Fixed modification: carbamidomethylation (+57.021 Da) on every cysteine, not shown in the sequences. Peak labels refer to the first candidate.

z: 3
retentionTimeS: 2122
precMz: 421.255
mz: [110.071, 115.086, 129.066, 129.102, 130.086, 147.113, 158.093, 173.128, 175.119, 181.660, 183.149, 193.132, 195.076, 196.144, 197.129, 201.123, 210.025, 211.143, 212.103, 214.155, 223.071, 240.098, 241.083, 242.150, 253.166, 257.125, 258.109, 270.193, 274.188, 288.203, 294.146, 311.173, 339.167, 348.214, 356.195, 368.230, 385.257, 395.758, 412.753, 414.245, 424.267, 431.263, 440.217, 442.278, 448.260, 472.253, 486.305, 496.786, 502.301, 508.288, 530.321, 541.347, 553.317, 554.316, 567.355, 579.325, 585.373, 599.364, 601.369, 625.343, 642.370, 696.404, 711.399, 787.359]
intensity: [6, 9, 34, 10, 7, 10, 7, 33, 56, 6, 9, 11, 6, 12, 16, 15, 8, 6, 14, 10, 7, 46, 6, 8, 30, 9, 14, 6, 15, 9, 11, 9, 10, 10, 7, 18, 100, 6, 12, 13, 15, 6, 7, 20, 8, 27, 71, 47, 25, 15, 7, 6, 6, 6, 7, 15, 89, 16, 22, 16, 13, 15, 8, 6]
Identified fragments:
175.119  y1
472.253  y4
448.260  y8++
496.786  y9++
270.193  b2
424.267  b4
395.758  b7++
158.093  y1-NH3
253.166  b2-NH3
Sequences that fit: {"LRPGPLRPAER": "very high, 99%"}
Modifications: none
Chemical formula: C55H96N20O14
Calculated monoisotopic mass: 1260.7415 Da
Share of listed intensity explained: 18%
Bond coverage: 5 of 10
Protein: Mycolipanoate synthase (msl3, A0A089QRB9)
Protein positions: 1379-1389
Taxon: Mycobacterium tuberculosis
Neutral mass: 1260.743 Da
Order taken from the database: L1-R2, P5-R7, P8-E10
Likely also present: QIVANAVK, charge 2, m/z 421.76; its peaks: y1 147.113, b2 242.150, y4 431.263, y5 502.301, y6 601.369, b7 696.404

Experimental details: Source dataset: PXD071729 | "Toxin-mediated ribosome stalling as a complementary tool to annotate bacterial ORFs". Sample from Mycobacterium tuberculosis H37Rv. Cleaved with trypsin. Which instrument? Orbitrap Eclipse.